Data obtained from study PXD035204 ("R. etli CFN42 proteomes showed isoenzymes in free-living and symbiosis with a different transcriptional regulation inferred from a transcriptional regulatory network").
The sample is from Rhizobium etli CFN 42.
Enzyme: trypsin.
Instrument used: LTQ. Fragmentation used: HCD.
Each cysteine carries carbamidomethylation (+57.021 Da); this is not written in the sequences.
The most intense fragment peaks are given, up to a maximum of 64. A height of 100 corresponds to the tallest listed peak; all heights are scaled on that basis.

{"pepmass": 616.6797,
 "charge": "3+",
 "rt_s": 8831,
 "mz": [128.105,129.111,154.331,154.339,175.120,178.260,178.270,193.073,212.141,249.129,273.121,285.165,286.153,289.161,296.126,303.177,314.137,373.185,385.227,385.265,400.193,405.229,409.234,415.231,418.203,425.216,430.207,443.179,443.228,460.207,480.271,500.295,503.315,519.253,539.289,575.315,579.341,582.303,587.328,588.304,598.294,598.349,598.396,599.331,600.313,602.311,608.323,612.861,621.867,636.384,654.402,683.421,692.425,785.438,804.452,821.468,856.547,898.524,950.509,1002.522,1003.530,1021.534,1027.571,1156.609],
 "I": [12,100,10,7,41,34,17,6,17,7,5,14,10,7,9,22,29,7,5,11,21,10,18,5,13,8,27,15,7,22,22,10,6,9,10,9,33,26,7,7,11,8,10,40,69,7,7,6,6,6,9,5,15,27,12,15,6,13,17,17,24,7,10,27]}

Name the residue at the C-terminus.
The residue is arginine (R).

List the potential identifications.
RLPLSSMIEEIVAPHR
Match probability: 99%

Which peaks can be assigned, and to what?
  175.120 y1
  405.229 VAPH internal
  409.234 y3
  480.271 y4
  579.341 y5
  636.384 b6-18
  654.402 b6
  692.425 y6
  785.438 b7
  821.468 y7
  898.524 b8
  950.509 y8
  1027.571 b9
  1156.609 b10

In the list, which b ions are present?
b6, b7, b8, b9 and b10.

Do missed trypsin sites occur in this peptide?
Total missed: 1 (after R1).